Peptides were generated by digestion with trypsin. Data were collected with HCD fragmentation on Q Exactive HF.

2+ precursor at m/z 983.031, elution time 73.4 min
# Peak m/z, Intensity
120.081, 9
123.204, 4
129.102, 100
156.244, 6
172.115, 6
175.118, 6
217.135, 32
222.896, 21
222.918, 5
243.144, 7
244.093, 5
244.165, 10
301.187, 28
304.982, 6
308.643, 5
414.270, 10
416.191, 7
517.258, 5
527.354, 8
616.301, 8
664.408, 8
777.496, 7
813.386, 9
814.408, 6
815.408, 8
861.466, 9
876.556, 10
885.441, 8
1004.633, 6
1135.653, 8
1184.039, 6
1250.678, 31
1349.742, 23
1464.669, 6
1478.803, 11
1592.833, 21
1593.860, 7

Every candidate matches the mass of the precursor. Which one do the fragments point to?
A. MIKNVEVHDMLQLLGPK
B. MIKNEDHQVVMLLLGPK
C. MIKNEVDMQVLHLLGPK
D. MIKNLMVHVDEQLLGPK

Option C, MIKNEVDMQVLHLLGPK. Matched b and y fragment ions: 8 for A, 9 for B, 15 for C and 7 for D.

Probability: 99%
Fragment ions: 129.102 y1-18, 217.135 a2, 243.144 int(KN), 244.093 int(NE), 244.165 y2, 301.187 y3, 414.270 y4, 527.354 y5, 616.301 b5, 664.408 y6, 777.496 y7, 813.386 b7-17, 861.466 b15(2+), 876.556 y8, 1004.633 y9, 1135.653 y10, 1250.678 y11, 1349.742 y12, 1478.803 y13, 1592.833 y14